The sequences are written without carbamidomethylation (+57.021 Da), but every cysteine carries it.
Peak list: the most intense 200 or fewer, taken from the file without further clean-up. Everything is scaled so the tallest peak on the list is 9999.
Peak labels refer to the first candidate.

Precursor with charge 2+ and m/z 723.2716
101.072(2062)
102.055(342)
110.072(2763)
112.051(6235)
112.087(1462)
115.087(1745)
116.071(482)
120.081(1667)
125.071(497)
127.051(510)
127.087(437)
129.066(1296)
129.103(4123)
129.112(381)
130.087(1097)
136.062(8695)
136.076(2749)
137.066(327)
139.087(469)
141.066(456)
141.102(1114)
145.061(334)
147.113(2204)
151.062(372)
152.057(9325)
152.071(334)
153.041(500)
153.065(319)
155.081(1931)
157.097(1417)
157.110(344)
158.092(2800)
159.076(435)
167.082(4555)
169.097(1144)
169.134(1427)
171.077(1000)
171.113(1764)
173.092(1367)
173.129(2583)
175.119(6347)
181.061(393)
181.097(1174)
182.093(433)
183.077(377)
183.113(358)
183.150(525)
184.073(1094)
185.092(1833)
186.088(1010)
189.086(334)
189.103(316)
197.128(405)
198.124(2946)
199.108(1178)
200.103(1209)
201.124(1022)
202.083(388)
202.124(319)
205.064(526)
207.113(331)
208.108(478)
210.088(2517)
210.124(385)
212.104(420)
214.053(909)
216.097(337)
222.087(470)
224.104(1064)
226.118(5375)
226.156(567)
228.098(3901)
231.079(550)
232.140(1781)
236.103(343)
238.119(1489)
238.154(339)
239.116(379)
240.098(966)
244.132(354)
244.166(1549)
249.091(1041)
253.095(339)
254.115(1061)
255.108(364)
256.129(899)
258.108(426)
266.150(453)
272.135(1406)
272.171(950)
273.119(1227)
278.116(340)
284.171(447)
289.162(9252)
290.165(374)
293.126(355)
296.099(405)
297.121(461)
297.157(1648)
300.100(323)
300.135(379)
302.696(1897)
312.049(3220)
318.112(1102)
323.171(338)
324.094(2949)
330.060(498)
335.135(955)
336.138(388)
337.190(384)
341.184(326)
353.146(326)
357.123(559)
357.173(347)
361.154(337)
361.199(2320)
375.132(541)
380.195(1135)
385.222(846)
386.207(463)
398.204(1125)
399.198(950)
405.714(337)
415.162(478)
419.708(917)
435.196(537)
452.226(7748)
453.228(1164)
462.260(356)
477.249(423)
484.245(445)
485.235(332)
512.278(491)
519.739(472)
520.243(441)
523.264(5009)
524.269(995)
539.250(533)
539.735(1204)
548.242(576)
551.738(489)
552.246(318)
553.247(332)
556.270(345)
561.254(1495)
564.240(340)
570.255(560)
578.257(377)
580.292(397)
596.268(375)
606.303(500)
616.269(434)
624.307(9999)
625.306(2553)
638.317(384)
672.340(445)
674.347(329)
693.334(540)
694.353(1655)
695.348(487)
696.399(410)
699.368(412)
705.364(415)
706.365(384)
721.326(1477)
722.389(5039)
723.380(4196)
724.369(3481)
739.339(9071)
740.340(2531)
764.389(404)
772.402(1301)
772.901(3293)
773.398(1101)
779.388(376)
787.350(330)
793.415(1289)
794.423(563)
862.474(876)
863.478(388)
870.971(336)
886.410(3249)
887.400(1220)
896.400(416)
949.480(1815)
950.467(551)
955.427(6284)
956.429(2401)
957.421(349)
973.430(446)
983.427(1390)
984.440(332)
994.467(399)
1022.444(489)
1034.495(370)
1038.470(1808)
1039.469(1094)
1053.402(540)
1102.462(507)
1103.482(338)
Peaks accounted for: 175.119 [y1+], 232.140 [y2+], 289.162 [y3+], 452.226 [y4+], 523.264 [y5+], 624.307 [y6+], 739.339 [y7+], 886.410 [y8+], 1053.402 [y9+], 145.061 [b2+], 157.110 [y1-H2O+], 158.092 [y1-NH3+], 272.135 [y3-NH3+], 435.196 [y4-NH3+], 606.303 [y6-H2O+], 721.326 [y7-H2O+], 955.427 [y9-H3PO4+], 1102.462 [y10-H3PO4+], 551.738 [y10-H3PO4++], 127.051 [b2-H2O+], 228.098 [b3-H2O+], 375.132 [b4-H2O+], 278.116 [int. YGG], 112.087 [Imm-R-NH3], 120.081 [Imm-F], 129.112 [Imm-R], 136.076 [Imm-Y], 290.165 [y3+ isotope], 453.228 [y4+ isotope], 524.269 [y5+ isotope], 552.246 [y10-H3PO4++ isotope], 625.306 [y6+ isotope], 740.340 [y7+ isotope], 887.400 [y8+ isotope], 956.429 [y9-H3PO4+ isotope], 957.421 [y9-H3PO4+ 2nd isotope], 1103.482 [y10-H3PO4+ isotope]
Call: GSTM(+15.99)S(+79.97)FDTAYGGR, very high, 98%
PTMs: oxidation on M4 and phosphorylation on S5 | Chemical formula: C56H85N16O25PS | Matched intensity: 34% | Measured neutral mass: 1444.529 Da

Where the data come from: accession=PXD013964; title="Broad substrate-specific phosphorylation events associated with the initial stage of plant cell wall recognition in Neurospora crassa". Sample species: Neurospora crassa. Sample conditions: strain: FGSC 2489; genotype: wild type; medium: Vogel's salts, pre-grown on 2% sucrose; treatment: cellobiose; dose: 0.5%; time: 2 minute; extract: IMAC phosphopeptide enrichment. The experiment used Q Exactive as its mass spectrometer.